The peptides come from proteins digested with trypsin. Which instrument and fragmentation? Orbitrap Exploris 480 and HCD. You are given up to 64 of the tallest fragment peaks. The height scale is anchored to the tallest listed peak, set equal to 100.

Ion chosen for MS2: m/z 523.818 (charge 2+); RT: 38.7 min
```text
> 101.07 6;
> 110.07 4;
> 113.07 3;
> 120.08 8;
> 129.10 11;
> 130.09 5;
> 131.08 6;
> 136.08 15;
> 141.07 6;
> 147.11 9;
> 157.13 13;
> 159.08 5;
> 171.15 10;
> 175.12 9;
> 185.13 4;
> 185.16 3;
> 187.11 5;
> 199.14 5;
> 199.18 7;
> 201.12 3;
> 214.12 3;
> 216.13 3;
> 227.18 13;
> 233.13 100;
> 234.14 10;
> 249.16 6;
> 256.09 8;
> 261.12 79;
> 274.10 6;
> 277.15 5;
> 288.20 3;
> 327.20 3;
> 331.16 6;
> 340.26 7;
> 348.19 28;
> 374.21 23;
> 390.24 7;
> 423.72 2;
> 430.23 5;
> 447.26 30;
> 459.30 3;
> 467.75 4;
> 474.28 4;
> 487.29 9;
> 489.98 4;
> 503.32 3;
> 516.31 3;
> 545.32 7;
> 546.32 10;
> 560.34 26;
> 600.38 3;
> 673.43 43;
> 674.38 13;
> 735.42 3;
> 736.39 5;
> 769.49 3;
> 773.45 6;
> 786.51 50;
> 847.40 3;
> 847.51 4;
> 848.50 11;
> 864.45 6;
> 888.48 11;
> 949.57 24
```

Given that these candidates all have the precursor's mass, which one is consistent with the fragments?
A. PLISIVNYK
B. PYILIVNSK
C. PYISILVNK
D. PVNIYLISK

B.

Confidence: firm, 99%
Fragment annotation: 147.11 y1 +K, 234.14 y2 +S, 348.19 y3 +N, 447.26 y4 +V, 560.34 y5 +I, 673.43 y6 +L, 786.51 y7 +I, 949.57 y8 +Y, 261.12 b2 +PY, 374.21 b3 +I, 487.29 b4 +L, 600.38 b5 +I, 129.10 y1-H2O, 130.09 y1-NH3, 216.13 y2-H2O, 331.16 y3-NH3, 430.23 y4-NH3, 769.49 y7-NH3, 233.13 a2, 459.30 a4, 199.18 int. IL-CO, 214.12 int. VN, 227.18 int. IL, 249.16 int. YI-CO, 277.15 int. YI, 327.20 int. IVN, 340.26 int. ILI, 390.24 int. YIL, 503.32 int. YILI, 136.08 Imm-Y